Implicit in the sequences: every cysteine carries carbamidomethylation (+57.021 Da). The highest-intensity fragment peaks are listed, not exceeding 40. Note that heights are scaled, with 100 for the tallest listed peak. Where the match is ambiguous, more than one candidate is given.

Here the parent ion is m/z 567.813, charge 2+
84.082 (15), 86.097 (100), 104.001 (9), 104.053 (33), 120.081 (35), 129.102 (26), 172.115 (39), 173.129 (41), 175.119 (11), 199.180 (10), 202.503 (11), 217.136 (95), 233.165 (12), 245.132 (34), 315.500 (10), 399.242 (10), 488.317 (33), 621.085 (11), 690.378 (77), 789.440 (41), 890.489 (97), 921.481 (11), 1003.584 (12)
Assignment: MLTVSDISLR
Assignment confidence: 0.99
Alternative assignments: nothing close
Monoisotopic mass: 1133.6114 Da; Matched intensity: 69%; Bond coverage: 6 of 9; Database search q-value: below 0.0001; Protein's organism: Streptococcus mutans; Precursor neutral mass: 1133.611 Da; Order not fixed by the main ion series: S5-D6, I7-L9
Annotated peaks: y1 175.119, y4 488.317, y6 690.378, y7 789.440, y8 890.489, y9 1003.584, b2 245.132, a2 217.136, imm. L/I 86.097, imm. M 104.053

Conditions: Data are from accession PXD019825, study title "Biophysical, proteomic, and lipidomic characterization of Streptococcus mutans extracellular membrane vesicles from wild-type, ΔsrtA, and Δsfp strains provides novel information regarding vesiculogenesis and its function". The sample is from Streptococcus mutans serotype C. The peptides result from digestion with trypsin. The instrument in this experiment was Q Exactive HF.